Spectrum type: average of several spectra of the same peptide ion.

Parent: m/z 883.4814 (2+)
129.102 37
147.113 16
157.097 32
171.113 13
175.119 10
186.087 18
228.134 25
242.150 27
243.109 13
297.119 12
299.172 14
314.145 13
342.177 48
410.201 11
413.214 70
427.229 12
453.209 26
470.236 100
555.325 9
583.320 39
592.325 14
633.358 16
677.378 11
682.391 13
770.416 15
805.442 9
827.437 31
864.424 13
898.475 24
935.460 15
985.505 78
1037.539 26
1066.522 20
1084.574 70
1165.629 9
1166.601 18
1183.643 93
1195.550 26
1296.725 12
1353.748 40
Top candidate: (+43.01)-LANAGIVVSAGHSNATLK
P(correct): 0.99
Not ruled out: none
PTMs: carbamylation on the N-terminus
Molecular formula: C75H128N24O25
Bond coverage: 13 of 17
Protein match: N-acetylglucosamine-6-phosphate deacetylase (nagA, P0AF18)
Residues: 184-201
Species: Escherichia coli
Marked peaks: 147.11 = y1; 633.36 = y6; 770.42 = y7; 827.44 = y8; 898.48 = y9; 985.51 = y10; 1084.57 = y11; 1183.64 = y12; 592.33 = y12++; 1296.73 = y13; 1353.75 = y14; 677.38 = y14++; 805.44 = y17++; 157.10 = b1; 228.13 = b2; 342.18 = b3; 413.21 = b4; 470.24 = b5; 583.32 = b6; 682.39 = b7; 1165.63 = y12-H2O; 453.21 = b5-NH3; 129.10 = a1; 555.33 = a6; 171.11 = internal GI; 186.09 = internal AN; 242.15 = internal AGI; 243.11 = internal NAG; 314.15 = internal ANAG

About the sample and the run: The biological material was derived from Escherichia coli. For these spectra the fragmentation method was HCD.